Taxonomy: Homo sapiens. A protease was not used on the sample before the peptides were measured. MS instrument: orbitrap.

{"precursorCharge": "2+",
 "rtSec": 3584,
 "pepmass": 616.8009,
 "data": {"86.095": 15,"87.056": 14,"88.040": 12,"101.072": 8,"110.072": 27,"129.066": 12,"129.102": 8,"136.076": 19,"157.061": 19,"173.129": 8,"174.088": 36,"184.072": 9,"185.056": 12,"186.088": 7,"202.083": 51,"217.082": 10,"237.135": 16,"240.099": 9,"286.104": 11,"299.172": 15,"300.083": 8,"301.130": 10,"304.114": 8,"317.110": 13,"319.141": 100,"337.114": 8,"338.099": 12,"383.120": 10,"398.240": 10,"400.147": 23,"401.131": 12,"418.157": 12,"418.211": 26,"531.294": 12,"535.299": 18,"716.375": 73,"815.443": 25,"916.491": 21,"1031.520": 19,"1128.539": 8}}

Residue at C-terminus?
Tyrosine, i.e. Y.

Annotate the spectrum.
86.095: imm(L/I), 87.056: a1+, 88.040: imm(D), 101.072: imm(Q), 110.072: imm(H), 136.076: imm(Y), 174.088: a2+, 184.072: b2-H2O+, 185.056: b2-NH3+, 186.088: int. GQ, 202.083: b2+, 217.082: int. DT, 237.135: int. VH, 286.104: int. SDT-H2O, 299.172: int. GQI, 300.083: b3-NH3+, 301.130: y2-H2O+, 304.114: int. SDT, 317.110: b3+, 319.141: y2+, 398.240: int. VGQI, 400.147: b4-H2O+, 401.131: b4-NH3+, 418.157: b4+, 418.211: y3+, 531.294: y4+, 716.375: y6+, 815.443: y7+, 916.491: y8+, 1031.520: y9+

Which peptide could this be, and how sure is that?
NSDTVGQIVHY
How sure: firm
Other candidates: -

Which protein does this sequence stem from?
RELT-like protein 1 (RELL1, Q8IUW5), residues 113 to 123.